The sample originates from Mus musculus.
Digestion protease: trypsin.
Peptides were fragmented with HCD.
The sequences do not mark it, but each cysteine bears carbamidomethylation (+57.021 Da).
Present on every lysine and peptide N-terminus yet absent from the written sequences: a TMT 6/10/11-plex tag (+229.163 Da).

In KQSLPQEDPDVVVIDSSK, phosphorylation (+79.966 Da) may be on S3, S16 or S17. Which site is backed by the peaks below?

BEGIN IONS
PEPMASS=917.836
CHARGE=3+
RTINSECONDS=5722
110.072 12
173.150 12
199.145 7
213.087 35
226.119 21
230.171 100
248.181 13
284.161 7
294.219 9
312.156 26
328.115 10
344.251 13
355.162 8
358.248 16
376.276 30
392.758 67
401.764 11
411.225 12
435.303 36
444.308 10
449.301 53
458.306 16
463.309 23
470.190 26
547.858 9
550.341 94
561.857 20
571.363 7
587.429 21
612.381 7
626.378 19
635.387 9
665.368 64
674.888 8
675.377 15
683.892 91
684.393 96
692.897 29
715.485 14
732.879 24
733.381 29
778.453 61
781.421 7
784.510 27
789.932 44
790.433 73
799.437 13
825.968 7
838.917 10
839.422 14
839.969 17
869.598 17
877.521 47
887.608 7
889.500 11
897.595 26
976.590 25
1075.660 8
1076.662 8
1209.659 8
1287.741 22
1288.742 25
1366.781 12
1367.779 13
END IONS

The site that agrees with y3 at 550.341, y4 at 665.368 and y5 at 778.453 is S3 and not S16. The signal assigned to y3 at 550.341, y4 at 665.368 and y5 at 778.453 is compatible with S3 and not with S17. The site is S3, that is, KQS[Phospho]LPQEDPDVVVIDSSK.

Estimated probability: 0.99
Ions assigned: {"199.145": "VV internal", "213.087": "DP internal", "226.119": "PQ internal", "230.171": "tag ion", "294.219": "b1^2+", "312.156": "PDV internal", "328.115": "DPD internal", "355.162": "PQE internal", "358.248": "b2^2+", "376.276": "y1", "392.758": "b3-H3PO4^2+", "411.225": "PDVV internal", "449.301": "b4-H3PO4^2+", "463.309": "y2", "470.190": "PQED internal", "550.341": "y3", "561.857": "b6-H3PO4^2+", "587.429": "b1", "626.378": "b7-H3PO4^2+", "665.368": "y4", "683.892": "b8-H3PO4^2+", "684.393": "b8-H3PO4^2+ 13C", "715.485": "b2", "732.879": "b8^2+", "733.381": "b8^2+ 13C", "778.453": "y5", "784.510": "b3-H3PO4", "789.932": "b10-H3PO4^2+", "790.433": "b10-H3PO4^2+ 13C", "838.917": "b10^2+", "839.422": "b10^2+ 13C", "877.521": "y6", "897.595": "b4-H3PO4", "976.590": "y7", "1075.660": "y8", "1076.662": "y8 13C", "1287.741": "y10", "1288.742": "y10 13C", "1366.781": "b8-H3PO4", "1367.779": "b8-H3PO4 13C"}